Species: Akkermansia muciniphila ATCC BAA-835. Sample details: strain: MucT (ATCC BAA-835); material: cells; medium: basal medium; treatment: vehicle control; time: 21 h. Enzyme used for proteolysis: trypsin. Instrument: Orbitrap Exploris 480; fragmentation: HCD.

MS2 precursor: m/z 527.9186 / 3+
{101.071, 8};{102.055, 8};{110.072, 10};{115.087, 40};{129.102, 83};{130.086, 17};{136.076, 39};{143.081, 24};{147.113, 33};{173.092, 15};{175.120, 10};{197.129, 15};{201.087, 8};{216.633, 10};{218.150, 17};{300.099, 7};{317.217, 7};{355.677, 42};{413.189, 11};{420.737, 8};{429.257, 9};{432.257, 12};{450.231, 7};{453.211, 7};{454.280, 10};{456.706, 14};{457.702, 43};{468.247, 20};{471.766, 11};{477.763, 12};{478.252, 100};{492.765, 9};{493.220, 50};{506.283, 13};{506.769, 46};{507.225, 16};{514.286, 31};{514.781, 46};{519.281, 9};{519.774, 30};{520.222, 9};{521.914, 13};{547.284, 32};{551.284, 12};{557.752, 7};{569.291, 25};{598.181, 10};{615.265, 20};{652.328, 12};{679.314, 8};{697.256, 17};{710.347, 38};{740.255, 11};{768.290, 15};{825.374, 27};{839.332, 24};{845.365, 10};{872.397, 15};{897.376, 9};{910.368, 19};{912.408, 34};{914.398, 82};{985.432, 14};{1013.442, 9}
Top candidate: (-17.03)-QIKDTTSDYDREK (confident, 99%)
Modifications: cyclisation to pyroglutamate on the N-terminus | Theoretical neutral mass: 1580.7318 Da | Precursor error: +1.4 ppm | Matched intensity: 43% | Cleavages seen: 10 of 12 | Species: Akkermansia muciniphila | Order not shown by the fragments: Q1-I2, R11-E12
Labelled peaks: Imm-Q = 101.071 | Imm-E = 102.055 | y1-H2O = 129.102 | y1-NH3 = 130.086 | Imm-Y = 136.076 | y1 = 147.113 | a2 = 197.129 | y3^2 = 216.633 | y5^2 = 355.677 | y6^2 = 413.189 | y3 = 432.257 | b4-H2O = 450.231 | y11^3 = 453.211 | y7^2 = 456.706 | b4 = 468.247 | y8^2 = 507.225 | p-H2O^3 = 521.914 | y4 = 547.284 | b5-H2O = 551.284 | y9^2 = 557.752 | b5 = 569.291 | y10^2 = 615.265 | b6-H2O = 652.328 | y11^2 = 679.314 | y5 = 710.347 | y6 = 825.374 | b8 = 872.397 | y7 = 912.408 | y8 = 1013.442